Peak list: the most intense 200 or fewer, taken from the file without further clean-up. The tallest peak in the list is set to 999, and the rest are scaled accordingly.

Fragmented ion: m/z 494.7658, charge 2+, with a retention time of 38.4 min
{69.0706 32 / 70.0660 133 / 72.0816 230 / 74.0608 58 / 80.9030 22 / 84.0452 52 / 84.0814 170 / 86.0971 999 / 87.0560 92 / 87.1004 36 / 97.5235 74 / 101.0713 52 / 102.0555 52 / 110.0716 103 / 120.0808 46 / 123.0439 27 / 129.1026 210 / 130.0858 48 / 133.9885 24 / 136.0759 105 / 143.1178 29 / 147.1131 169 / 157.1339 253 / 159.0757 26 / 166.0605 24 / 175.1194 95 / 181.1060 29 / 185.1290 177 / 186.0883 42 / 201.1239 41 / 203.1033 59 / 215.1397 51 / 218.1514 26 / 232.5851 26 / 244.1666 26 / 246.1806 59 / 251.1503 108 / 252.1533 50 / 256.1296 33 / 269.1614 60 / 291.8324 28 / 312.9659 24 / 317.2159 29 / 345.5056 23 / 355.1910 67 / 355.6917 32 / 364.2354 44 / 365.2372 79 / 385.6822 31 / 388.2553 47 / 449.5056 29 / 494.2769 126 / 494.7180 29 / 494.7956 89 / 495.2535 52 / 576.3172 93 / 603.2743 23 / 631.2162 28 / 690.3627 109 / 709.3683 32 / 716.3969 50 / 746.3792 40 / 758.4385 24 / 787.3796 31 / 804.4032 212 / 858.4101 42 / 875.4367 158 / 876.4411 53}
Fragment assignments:
147.1131: y1+ +K
246.1806: y2+ +V
317.2159: y3+ +A
388.2553: y4+ +A
576.3172: y6+ +GM
690.3627: y7+ +N
804.4032: y8+ +N
875.4367: y9+ +A
185.1290: b2+ +IA
129.1026: y1-H2O+
130.0858: y1-NH3+
787.3796: y8-NH3+
858.4101: y9-NH3+
157.1339: a2+
186.0883: int(AN)
72.0816: V immonium
84.0814: K-NH3 immonium
86.0971: L/I immonium
87.0560: N immonium
87.1004: L/I immonium iso1
876.4411: y9+ iso1
Leading candidate: IANNGMAAVK
Estimated confidence: 99%
Other possibilities: none
Modified residues: none
Elemental formula: C41H73N13O13S
Theoretical neutral mass: 987.5172 Da
Precursor neutral mass: 987.517 Da
Stretches of unproven order: G5-M6

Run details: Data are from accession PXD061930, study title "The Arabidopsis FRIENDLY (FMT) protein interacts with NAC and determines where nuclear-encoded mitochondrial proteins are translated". Sample source (organism): Arabidopsis thaliana. Recorded for this sample: material: seedlings; time: 8 days growth, 6 h biotin labelling; medium: liquid medium; extract: streptavidin-purified biotinylated proteins, on-bead trypsin digest. The peptides come from proteins digested with trypsin. The mass spectrometer used for acquisition was Q Exactive Plus.